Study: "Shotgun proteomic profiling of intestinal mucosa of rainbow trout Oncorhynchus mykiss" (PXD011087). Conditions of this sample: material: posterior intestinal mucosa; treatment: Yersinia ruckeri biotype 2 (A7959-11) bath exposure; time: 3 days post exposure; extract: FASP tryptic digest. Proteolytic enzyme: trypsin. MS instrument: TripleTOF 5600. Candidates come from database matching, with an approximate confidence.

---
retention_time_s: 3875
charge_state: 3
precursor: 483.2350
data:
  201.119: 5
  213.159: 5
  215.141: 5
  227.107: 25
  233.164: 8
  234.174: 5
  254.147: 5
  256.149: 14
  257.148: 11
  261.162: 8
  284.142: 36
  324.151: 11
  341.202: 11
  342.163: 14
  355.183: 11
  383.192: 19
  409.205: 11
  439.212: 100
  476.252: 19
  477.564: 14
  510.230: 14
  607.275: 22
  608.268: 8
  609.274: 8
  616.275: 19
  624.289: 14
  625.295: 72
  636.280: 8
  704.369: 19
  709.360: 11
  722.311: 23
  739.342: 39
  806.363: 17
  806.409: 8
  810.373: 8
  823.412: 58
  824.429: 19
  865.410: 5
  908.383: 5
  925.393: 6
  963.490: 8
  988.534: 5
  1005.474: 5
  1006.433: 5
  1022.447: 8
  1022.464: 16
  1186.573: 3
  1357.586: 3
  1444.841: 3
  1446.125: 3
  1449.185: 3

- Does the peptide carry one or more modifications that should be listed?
  No, there is none to report.

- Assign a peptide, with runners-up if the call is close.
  {"AKPEPWNWPWH": "very strong, 99%"}

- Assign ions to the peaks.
  284.142: internal-PW
355.183: b6²⁺
409.205: b4-NH3
439.212: y3
477.564: precursor-NH3³⁺
607.275: y4-H2O
616.275: y9-NH3²⁺
625.295: y4
709.360: b6
722.311: y5-NH3
739.342: y5
823.412: b7
908.383: y6-NH3
925.393: y6
1022.464: y7

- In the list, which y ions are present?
  y3, y4, y5, y6 and y7.

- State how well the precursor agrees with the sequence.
  With a calculated m/z of 483.2350, the error comes to -0.1 ppm.

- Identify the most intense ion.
  m/z 439.212 = y3; the last 3 residues (PWH), charge 1+.